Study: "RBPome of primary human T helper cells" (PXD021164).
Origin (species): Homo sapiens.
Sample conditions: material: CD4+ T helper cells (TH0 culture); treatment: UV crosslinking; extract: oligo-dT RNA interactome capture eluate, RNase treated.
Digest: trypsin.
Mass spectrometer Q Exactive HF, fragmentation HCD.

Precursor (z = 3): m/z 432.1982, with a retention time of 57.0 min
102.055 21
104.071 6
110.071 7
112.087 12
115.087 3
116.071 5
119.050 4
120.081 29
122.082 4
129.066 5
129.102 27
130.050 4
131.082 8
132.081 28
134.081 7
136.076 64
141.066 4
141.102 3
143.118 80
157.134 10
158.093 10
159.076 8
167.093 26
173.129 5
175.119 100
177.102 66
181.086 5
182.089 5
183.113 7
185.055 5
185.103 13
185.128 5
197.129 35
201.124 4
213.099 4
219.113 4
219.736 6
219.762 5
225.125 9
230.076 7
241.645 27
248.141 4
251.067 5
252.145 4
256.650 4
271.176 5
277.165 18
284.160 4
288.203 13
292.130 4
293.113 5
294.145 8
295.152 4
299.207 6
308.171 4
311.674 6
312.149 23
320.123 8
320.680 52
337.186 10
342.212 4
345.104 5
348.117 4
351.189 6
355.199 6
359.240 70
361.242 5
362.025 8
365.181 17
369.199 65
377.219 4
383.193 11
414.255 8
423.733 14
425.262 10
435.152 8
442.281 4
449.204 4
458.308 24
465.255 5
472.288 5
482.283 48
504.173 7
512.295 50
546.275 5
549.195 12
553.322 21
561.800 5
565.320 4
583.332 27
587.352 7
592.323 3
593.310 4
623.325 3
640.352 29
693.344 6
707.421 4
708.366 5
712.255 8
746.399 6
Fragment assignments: y1 +R at 175.119, y3 +LH at 425.262, y4 +S at 512.295, y4^2 at 256.650, y5 +A at 583.332, y6 +Y at 746.399, b2 +[Carbamidomethyl]-FD at 320.123, b3 +D at 435.152, b4 +N at 549.195, b5 +Y at 712.255, y1-17 at 158.093, y2-17 at 295.152, y5-18 at 565.320, a1 at 177.102, a2 at 292.130, int(DDN) at 345.104, imm(H) at 110.071, imm(R-17) at 112.087, imm(F) at 120.081, imm(Y) at 136.076
Rank 1: [Carbamidomethyl]-FDDNYASLHR
ID confidence: tentative, 60%
Close rivals: FD[Carbamidomethyl]DNYASLHR (speculative, 10%)
Localization is not certain.
Measured neutral mass: 1293.573 Da